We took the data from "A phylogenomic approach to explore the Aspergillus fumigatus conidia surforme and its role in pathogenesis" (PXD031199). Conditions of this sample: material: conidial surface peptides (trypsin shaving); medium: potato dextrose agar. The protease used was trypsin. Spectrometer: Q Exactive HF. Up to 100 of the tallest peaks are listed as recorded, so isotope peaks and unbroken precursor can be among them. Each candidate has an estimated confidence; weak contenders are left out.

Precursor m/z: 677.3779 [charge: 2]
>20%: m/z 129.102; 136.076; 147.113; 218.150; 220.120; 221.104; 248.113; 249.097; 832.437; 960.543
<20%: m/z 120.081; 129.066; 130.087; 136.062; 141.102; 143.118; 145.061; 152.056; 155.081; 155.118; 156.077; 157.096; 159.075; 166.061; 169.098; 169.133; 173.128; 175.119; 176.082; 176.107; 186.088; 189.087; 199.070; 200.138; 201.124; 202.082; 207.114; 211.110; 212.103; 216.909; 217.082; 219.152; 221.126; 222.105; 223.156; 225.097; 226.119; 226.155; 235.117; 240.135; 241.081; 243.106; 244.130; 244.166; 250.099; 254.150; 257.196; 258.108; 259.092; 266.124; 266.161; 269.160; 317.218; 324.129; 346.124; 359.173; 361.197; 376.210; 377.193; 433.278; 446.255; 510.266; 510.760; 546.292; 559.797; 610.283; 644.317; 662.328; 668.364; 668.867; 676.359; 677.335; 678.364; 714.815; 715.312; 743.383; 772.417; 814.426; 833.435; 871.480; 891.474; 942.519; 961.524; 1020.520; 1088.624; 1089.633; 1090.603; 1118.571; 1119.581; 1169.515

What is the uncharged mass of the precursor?
(m/z − 1.00728) × 2 = 1352.741 Da.

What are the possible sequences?
QHKKGISEEVAK
Confidence: 0.99

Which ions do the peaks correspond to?
y1-H2O: 129.102
y1-NH3: 130.087
y1: 147.113
y2-H2O: 200.138
y2-NH3: 201.124
y2: 218.150
y2 M+1: 219.152
b2-H2O: 248.113
b2-NH3: 249.097
b2-NH3 M+1: 250.099
b2: 266.124
y3: 317.218
SEE internal: 346.124
b3-H2O: 376.210
b3-NH3: 377.193
y4: 446.255
b9-H2O++: 510.266
b9-NH3++: 510.760
b10-H2O++: 559.797
y6-H2O: 644.317
y6: 662.328
p-H2O++: 668.364
p-NH3++: 668.867
y8-H2O: 814.426
y8: 832.437
y8 M+1: 833.435
b8-NH3: 891.474
y9-H2O: 942.519
y9: 960.543
b9-NH3: 1020.520
y10: 1088.624
y10 M+1: 1089.633

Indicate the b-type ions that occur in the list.
b2.

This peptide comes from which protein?
60S ribosomal protein L24a (ABL_08350, A0A100IQU9, Aspergillus niger), residues 465 to 476 (shared; other genes: 10).

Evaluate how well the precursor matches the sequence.
The expected m/z is 677.3779, making the error 0.0 ppm.